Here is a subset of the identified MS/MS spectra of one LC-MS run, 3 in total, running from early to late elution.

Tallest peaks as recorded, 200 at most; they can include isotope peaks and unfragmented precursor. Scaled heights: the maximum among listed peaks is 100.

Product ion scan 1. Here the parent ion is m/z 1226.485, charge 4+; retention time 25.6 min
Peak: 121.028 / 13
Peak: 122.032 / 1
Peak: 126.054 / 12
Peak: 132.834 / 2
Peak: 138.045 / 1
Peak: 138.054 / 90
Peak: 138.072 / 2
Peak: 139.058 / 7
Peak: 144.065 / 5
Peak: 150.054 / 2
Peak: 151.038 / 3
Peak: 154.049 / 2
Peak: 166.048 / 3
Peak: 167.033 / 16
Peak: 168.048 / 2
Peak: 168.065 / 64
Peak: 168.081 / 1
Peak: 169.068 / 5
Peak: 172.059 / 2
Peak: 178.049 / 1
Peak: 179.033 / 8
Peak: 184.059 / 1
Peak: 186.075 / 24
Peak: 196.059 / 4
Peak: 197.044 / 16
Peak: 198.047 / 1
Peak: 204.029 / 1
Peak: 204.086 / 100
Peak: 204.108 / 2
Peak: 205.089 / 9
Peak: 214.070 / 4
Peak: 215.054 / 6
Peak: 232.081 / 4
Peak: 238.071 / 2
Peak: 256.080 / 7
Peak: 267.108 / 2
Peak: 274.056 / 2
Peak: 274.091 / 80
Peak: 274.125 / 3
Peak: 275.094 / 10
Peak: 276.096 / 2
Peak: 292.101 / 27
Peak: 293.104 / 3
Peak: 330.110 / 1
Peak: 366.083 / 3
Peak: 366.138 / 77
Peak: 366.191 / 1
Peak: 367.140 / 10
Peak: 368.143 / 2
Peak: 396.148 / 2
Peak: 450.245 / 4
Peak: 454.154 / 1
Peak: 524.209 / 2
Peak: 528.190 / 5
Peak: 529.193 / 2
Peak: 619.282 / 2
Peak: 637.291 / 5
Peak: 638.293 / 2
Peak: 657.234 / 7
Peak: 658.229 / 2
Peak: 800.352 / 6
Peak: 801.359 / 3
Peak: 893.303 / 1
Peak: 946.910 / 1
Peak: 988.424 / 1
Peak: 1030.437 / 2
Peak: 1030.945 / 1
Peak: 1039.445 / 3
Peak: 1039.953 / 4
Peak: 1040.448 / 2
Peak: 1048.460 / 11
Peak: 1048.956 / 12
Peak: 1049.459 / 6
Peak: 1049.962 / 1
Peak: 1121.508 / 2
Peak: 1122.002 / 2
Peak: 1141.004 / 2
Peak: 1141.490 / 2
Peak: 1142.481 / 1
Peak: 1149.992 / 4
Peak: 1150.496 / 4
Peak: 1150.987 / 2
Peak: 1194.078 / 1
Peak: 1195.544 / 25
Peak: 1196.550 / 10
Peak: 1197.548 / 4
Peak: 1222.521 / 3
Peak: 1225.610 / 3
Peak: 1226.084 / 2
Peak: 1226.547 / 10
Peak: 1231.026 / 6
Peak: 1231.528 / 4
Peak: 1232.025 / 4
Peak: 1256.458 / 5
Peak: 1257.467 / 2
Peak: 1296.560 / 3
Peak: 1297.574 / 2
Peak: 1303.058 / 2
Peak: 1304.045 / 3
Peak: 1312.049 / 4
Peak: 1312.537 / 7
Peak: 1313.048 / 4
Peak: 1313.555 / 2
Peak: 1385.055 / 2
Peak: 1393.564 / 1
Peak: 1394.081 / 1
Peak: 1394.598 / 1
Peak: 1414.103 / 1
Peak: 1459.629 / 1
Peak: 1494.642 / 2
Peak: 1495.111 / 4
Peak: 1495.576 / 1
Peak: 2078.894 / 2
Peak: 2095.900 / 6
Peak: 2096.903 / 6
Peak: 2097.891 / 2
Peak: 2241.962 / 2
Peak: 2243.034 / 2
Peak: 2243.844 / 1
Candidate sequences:
* EHEGAIYPDNTTDFQR carrying about 3010 Da of N-glycan of unsettled composition [90%]
Assignments: 450.245 = y3 +FQR, 267.108 = b2 +EH, 396.148 = b3 +E, 524.209 = b5 +GA, 637.291 = b6 +I, 800.352 = b7 +Y, 619.282 = b6-H2O, 138.054 = oxonium HexNAc fragment, 144.065 = oxonium HexNAc fragment, 168.065 = oxonium HexNAc-2H2O, 186.075 = oxonium HexNAc-H2O, 204.086 = oxonium HexNAc, 366.138 = oxonium HexHexNAc, 528.190 = oxonium Hex2HexNAc, 946.910 = Y0++, 1048.460 = Y1++, 1149.992 = Y2++, 1231.026 = Y3++, 1312.049 = Y4++, 2095.900 = Y1, 2241.962 = Y1+Fuc, 139.058 = oxonium HexNAc fragment isotope, 169.068 = oxonium HexNAc-2H2O isotope, 205.089 = oxonium HexNAc isotope, 367.140 = oxonium HexHexNAc isotope, 368.143 = oxonium HexHexNAc 2nd isotope, 529.193 = oxonium Hex2HexNAc isotope, 638.293 = b6 isotope, 801.359 = b7 isotope, 1048.956 = Y1++ isotope, 1049.459 = Y1++ 2nd isotope, 1049.962 = Y1++ 3rd isotope, 1150.496 = Y2++ isotope, 1231.528 = Y3++ isotope, 1232.025 = Y3++ 2nd isotope, 2096.903 = Y1 isotope, 2097.891 = Y1 2nd isotope

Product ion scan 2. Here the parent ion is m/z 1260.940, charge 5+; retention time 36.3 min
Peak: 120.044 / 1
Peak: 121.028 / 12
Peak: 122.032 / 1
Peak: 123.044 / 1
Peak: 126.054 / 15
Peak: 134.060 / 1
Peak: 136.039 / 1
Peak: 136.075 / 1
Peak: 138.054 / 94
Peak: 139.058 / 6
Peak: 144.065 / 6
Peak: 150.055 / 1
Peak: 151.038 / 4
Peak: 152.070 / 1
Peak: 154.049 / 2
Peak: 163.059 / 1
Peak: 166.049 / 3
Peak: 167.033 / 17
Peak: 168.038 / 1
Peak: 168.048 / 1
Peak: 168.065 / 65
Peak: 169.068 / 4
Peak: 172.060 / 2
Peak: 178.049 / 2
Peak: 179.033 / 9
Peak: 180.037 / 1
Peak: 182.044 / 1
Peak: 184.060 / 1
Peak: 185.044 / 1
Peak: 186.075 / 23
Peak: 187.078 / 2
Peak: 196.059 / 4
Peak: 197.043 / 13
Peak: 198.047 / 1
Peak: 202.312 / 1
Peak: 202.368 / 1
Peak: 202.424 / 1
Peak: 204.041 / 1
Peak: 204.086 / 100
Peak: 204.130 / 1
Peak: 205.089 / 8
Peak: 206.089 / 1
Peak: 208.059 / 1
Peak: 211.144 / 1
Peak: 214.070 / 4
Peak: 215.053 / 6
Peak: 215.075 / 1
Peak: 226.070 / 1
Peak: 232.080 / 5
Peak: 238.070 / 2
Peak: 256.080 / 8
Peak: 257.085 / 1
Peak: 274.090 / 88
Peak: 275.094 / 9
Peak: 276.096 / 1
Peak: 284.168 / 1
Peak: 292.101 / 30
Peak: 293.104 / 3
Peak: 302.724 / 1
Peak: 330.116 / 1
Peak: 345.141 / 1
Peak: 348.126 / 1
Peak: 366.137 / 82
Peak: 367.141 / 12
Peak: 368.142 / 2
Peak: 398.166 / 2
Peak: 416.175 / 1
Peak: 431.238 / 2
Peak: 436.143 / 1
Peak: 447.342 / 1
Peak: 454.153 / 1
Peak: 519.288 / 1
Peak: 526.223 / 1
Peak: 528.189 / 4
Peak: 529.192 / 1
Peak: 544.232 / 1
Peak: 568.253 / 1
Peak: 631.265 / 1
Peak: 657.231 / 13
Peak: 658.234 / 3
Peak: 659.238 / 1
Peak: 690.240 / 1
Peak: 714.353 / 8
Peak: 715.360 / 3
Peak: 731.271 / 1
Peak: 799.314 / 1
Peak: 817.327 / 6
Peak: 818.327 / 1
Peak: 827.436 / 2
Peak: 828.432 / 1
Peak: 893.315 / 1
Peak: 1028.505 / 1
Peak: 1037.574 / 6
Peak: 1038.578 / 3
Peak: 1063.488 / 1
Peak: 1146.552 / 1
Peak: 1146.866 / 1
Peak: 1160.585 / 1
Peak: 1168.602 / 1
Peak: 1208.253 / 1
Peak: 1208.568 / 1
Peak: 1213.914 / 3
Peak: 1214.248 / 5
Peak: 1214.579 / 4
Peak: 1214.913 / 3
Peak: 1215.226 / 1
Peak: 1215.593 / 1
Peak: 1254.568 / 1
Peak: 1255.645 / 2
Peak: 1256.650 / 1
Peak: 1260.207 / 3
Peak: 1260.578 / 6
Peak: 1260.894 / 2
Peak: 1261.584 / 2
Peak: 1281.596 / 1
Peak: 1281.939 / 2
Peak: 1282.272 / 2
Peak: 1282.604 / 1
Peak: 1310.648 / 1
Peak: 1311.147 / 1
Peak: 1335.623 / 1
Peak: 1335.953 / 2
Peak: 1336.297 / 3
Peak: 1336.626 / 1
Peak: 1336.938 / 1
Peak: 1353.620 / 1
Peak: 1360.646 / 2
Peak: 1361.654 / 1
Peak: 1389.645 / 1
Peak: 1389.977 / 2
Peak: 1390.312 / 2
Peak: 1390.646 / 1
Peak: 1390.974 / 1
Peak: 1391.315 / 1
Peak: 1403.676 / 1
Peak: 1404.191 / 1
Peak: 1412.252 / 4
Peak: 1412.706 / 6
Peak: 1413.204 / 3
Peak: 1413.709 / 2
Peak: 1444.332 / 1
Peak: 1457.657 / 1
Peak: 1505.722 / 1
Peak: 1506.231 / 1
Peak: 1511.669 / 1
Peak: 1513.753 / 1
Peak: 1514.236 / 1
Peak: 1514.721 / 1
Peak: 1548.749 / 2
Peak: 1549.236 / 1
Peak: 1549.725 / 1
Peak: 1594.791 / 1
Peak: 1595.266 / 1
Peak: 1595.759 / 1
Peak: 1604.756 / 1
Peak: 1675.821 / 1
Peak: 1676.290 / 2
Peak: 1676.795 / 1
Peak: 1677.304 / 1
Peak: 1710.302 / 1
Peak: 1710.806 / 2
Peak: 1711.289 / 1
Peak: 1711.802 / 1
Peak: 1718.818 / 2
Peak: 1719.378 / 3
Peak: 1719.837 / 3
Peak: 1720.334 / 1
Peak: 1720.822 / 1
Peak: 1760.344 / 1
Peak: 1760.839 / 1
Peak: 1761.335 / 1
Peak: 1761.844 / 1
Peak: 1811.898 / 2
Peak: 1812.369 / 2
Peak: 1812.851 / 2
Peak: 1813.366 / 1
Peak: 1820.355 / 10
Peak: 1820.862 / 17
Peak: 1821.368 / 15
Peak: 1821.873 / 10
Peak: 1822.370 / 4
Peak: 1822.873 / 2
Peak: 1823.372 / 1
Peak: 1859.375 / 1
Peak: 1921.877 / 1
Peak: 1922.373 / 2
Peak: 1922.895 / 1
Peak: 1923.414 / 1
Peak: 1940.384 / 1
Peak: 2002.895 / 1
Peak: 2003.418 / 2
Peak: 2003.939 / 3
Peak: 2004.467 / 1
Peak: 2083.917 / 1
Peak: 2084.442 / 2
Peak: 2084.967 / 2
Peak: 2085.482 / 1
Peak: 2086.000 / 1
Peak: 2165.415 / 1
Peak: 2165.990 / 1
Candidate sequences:
* GGETAQSADPQWEQLNNKNLSMPLLPADFHK, glycosylated (about 2864 Da of glycan, composition uncertain) [90%]
Assignments: 431.238 = y3 +FHK, 714.353 = y6 +PAD, 827.436 = y7 +L, 1037.574 = y9 +PL, 1168.602 = y10 +M, 1255.645 = y11 +S, 416.175 = b5, 544.232 = b6 +Q, 631.265 = b7 +S, 817.327 = b9 +AD, 398.166 = b5-H2O, 138.054 = oxonium HexNAc fragment, 144.065 = oxonium HexNAc fragment, 168.065 = oxonium HexNAc-2H2O, 186.075 = oxonium HexNAc-H2O, 204.086 = oxonium HexNAc, 366.137 = oxonium HexHexNAc, 528.189 = oxonium Hex2HexNAc, 1213.914 = Y1+++, 1281.596 = Y2+++, 1335.623 = Y3+++, 1718.818 = Y0++, 1820.355 = Y1++, 211.144 = internal PL, 139.058 = oxonium HexNAc fragment isotope, 169.068 = oxonium HexNAc-2H2O isotope, 187.078 = oxonium HexNAc-H2O isotope, 205.089 = oxonium HexNAc isotope, 206.089 = oxonium HexNAc 2nd isotope, 367.141 = oxonium HexHexNAc isotope, 368.142 = oxonium HexHexNAc 2nd isotope, 529.192 = oxonium Hex2HexNAc isotope, 715.360 = y6 isotope, 818.327 = b9 isotope, 1038.578 = y9 isotope, 1214.248 = Y1+++ isotope, 1214.579 = Y1+++ 2nd isotope, 1214.913 = Y1+++ 3rd isotope, 1256.650 = y11 isotope, 1281.939 = Y2+++ isotope, 1282.272 = Y2+++ 2nd isotope, 1282.604 = Y2+++ 3rd isotope, 1335.953 = Y3+++ isotope, 1336.297 = Y3+++ 2nd isotope, 1336.626 = Y3+++ 3rd isotope, 1820.862 = Y1++ isotope, 1821.368 = Y1++ 2nd isotope, 1821.873 = Y1++ 3rd isotope

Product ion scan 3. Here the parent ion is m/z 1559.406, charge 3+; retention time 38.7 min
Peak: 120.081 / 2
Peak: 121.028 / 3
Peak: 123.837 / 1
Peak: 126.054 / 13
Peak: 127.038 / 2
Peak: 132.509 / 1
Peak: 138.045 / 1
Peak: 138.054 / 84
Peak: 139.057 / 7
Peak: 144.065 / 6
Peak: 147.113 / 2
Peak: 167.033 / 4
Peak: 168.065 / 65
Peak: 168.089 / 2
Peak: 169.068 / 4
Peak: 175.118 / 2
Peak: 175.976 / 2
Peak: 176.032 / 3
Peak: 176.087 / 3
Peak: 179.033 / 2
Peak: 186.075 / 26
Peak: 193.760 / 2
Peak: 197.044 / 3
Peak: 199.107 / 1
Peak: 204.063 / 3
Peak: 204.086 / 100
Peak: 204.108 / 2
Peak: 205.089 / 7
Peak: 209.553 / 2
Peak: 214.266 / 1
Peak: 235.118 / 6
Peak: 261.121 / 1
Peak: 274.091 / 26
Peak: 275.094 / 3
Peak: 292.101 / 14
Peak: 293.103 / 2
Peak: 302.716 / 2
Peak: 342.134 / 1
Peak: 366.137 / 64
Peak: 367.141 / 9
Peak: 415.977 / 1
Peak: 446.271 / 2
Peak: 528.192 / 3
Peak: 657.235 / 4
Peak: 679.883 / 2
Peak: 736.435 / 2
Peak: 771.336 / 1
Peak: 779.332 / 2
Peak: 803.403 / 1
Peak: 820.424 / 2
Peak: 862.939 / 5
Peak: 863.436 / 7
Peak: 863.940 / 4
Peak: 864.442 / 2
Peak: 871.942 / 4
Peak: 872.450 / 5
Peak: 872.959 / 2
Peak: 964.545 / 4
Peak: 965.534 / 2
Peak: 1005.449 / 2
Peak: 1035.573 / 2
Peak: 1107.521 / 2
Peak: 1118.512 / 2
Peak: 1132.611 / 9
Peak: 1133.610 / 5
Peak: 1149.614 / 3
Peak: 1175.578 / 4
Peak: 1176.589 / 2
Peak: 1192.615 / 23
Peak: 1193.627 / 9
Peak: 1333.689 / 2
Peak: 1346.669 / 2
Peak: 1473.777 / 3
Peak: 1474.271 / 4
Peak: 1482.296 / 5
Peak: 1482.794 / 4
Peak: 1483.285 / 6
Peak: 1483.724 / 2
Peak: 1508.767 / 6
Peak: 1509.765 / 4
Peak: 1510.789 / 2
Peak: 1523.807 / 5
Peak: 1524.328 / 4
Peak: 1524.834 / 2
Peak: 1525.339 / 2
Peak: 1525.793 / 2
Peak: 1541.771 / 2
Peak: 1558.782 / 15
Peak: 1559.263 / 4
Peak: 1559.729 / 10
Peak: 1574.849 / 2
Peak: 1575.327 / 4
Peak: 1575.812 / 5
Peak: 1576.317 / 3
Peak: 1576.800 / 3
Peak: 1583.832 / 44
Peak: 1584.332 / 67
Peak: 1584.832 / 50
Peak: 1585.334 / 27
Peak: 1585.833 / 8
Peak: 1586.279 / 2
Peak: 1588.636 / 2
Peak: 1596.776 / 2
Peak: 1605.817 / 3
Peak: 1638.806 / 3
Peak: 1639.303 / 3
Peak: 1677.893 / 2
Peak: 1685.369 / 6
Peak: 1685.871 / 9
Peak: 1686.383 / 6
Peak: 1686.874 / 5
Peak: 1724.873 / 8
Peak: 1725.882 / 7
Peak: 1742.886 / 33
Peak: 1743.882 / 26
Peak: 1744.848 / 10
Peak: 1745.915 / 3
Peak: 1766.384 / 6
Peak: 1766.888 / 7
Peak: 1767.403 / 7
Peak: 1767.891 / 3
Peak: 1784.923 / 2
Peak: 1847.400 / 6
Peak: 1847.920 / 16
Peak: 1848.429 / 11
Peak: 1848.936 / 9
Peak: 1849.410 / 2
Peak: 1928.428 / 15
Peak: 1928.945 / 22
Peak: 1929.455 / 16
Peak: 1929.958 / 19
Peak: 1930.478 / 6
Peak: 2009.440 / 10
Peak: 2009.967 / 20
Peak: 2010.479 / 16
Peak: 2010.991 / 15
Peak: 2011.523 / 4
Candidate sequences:
* LSLHRPALEDLLLGSEAN[Glycan:HexNAc3Hex5NeuAc1]LTC[Carbamidomethyl]TLTGLR isolated at M+2 [90%]
Order not fixed by the main ion series: L1-D10, G14-N18, L19-T20, C21-L23, T24-L26
Assignments: 175.118 = y1 +R, 446.271 = y4 +TGL, 820.424 = y7 +C[Carbamidomethyl]TL, 1605.817 = y15, 803.403 = y15++, 1132.611 = b10, 679.883 = b12++ +LL, 736.435 = b13++ +L, 965.534 = b18++, 138.054 = oxonium HexNAc fragment, 144.065 = oxonium HexNAc fragment, 168.065 = oxonium HexNAc-2H2O, 186.075 = oxonium HexNAc-H2O, 204.086 = oxonium HexNAc, 274.091 = oxonium NeuAc-H2O, 292.101 = oxonium NeuAc, 366.137 = oxonium HexHexNAc, 528.192 = oxonium Hex2HexNAc, 657.235 = oxonium HexHexNAcNeuAc, 1482.296 = Y0++, 1583.832 = Y1++, 1685.369 = Y2++, 1766.384 = Y3++, 1847.400 = Y4++, 1928.428 = Y5++, 139.057 = oxonium HexNAc fragment isotope, 169.068 = oxonium HexNAc-2H2O isotope, 205.089 = oxonium HexNAc isotope, 275.094 = oxonium NeuAc-H2O isotope, 293.103 = oxonium NeuAc isotope, 367.141 = oxonium HexHexNAc isotope, 1133.610 = b10 isotope, 1482.794 = Y0++ isotope, 1483.285 = Y0++ 2nd isotope, 1584.332 = Y1++ isotope, 1584.832 = Y1++ 2nd isotope, 1585.334 = Y1++ 3rd isotope, 1685.871 = Y2++ isotope, 1686.383 = Y2++ 2nd isotope, 1686.874 = Y2++ 3rd isotope, 1766.888 = Y3++ isotope, 1767.403 = Y3++ 2nd isotope, 1767.891 = Y3++ 3rd isotope, 1928.945 = Y5++ isotope, 1929.455 = Y5++ 2nd isotope, 1929.958 = Y5++ 3rd isotope

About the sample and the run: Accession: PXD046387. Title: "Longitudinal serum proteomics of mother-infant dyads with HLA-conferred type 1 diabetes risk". In terms of species, the sample is from Homo sapiens. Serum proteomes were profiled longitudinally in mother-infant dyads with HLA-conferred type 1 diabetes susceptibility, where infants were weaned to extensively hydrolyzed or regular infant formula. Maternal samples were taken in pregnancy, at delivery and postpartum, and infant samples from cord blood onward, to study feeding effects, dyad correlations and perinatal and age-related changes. Serum diluted in 8 M urea, reduced (DTT), alkylated (IAA), trypsin digested, SepPak desalted; 500 ng on EASY-nLC 1200 with 40 cm C18 column, Q Exactive HF, data-dependent top-15 HCD. Sample details: material: serum; clinical group: HLA-conferred type 1 diabetes risk; time: time of delivery. Digestion protease: trypsin. Mass spectrometer: Q Exactive HF. Fragmentation method: HCD.